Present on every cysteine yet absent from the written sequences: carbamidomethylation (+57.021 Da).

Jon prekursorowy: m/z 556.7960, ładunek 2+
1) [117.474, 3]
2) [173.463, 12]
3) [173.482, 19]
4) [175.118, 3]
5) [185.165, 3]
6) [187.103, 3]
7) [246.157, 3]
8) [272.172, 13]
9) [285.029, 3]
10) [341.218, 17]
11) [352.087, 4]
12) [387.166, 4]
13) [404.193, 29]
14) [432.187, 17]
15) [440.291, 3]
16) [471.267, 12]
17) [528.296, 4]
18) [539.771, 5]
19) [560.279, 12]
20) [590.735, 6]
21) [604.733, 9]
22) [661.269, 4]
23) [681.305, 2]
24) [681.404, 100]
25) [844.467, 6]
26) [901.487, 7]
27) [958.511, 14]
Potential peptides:
1) GPGGYPLPAGAR (confident)
Molecular formula: C50H77N15O14; Theoretical neutral mass: 1111.5774 Da; Precursor error: +0.0 ppm; Share of listed intensity explained: 60%; Cleavages seen: 7 of 11; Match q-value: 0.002; Protein match: Polyadenylate-binding protein (SJAG_01222, B6K033); Measured neutral mass: 1111.577 Da; Order not fixed by the main ion series: G1-P2, P6-L7, P8-G10
Annotation:
ion	m/z
y1	175.118
y2	246.157
a5	404.193
b5	432.187
y5	471.267
y7	681.404
y8	844.467
y9	901.487
y10	958.511

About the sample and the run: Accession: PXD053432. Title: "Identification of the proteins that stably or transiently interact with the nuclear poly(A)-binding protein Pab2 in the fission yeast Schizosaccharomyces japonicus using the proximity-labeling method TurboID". The sample comes from Schizosaccharomyces japonicus. The study asks which proteins stably or transiently associate with the nuclear poly(A)-binding protein Pab2 in fission yeast Schizosaccharomyces japonicus, as part of work on Pab2's role in centromeric heterochromatin. Biotinylated proteins from a strain expressing Pab2-TurboID were compared with those from the untagged parental strain. Experimental condition: material: vegetative cells; genotype: Pab2-TurboID fusion; treatment: bait: Pab2-TurboID proximity labeling; extract: streptavidin enrichment of biotinylated proteins. Proteins were cut into peptides with trypsin. Instrument used: Orbitrap Fusion. Fragmentation used: HCD.